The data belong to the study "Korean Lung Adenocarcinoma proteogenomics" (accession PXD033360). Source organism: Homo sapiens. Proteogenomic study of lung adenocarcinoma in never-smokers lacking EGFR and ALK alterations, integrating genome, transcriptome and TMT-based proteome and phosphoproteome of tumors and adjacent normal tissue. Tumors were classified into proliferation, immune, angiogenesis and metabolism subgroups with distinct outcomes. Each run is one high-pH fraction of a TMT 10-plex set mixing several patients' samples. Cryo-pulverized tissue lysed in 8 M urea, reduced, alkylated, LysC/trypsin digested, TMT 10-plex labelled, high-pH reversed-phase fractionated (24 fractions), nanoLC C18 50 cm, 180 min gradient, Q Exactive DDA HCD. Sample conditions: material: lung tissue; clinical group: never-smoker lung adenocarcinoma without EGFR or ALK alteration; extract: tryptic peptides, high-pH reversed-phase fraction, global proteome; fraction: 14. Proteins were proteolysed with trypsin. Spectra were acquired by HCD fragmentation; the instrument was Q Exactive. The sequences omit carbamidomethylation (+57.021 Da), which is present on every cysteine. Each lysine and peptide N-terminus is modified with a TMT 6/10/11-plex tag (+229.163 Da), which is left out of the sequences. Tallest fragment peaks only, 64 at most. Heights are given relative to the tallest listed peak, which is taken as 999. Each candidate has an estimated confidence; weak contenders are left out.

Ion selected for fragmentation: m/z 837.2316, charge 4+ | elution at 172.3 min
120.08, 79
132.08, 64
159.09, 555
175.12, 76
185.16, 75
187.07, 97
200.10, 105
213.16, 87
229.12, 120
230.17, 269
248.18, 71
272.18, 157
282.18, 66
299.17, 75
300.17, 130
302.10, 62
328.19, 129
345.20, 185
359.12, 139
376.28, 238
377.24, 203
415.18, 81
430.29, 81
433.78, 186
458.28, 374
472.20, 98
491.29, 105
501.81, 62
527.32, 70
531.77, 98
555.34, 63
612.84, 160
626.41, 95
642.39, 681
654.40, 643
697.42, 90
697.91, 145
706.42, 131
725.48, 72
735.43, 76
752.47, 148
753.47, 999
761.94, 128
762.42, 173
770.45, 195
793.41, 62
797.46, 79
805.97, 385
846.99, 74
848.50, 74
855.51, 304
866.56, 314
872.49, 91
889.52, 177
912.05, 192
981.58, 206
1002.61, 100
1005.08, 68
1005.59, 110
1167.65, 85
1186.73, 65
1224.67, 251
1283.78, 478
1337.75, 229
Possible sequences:
* DIPVVIDADGLWLVAQQPALIHGYRK (almost certain)
Molecular formula: C150[13C]8H251N37[15N]2O40; Error: -1.2 ppm; Bond coverage: 21 of 25; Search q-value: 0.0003; Protein match: ATP-dependent (S)-NAD(P)H-hydrate dehydratase (NAXD, Q8IW45); Position in protein: 175-200; Observed mass: 3344.897 Da; Residues the ladder does not order: A8-D9, A19-L20, G23-R25
Ion assignments: 159.09 [immonium W] | 185.16 [internal VI-CO] | 187.07 [internal DA] | 200.10 [internal AQ] | 213.16 [internal VI] | 229.12 [internal ID] | 230.17 [cleaved tag] | 272.18 [internal LW-CO] | 282.18 [internal PAL] | 299.17 [internal VAQ] | 300.17 [internal LW] | 302.10 [internal DAD] | 328.19 [internal VID] | 345.20 [b1] | 359.12 [internal DADG] | 376.28 [y1] | 415.18 [internal IDAD] | 430.29 [a2] | 458.28 [b2] | 501.81 [y6^2] | 555.34 [b3] | 626.41 [a4] | 642.39 [y9^2] | 654.40 [b4] | 697.91 [y10-NH3^2] | 706.42 [y10^2] | 725.48 [a5] | 735.43 [y4-NH3] | 752.47 [y4] | 753.47 [b5] | 761.94 [y11-NH3^2] | 770.45 [y11^2] | 797.46 [y12-NH3^2] | 805.97 [y12^2] | 846.99 [y13-NH3^2] | 855.51 [y13^2] | 866.56 [b6] | 872.49 [y5-NH3] | 889.52 [y5] | 912.05 [y14^2] | 981.58 [b7] | 1002.61 [y6] | 1005.08 [y15^2] | 1005.59 [y15^2 M+1] | 1167.65 [b9] | 1186.73 [y8] | 1224.67 [b10] | 1283.78 [y9] | 1337.75 [b11]